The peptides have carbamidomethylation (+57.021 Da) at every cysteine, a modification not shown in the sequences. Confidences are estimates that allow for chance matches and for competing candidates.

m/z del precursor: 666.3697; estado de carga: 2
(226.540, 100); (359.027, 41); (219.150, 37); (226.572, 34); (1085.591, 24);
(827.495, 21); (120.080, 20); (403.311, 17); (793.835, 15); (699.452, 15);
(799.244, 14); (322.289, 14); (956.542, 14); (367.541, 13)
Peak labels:
120.080  imm F
219.150  a2
699.452  y6
827.495  y7
956.542  y8
1085.591  y9
Best candidate: VFEEQLINALR [fairly high]
Matched intensity: 35% | Observed mass: 1330.725 Da

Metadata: The sample: organism: Fervidobacterium sp; strain: DSM 21710; genome: CP126500. Digestion: trypsin. Recorded on Orbitrap Exploris 480.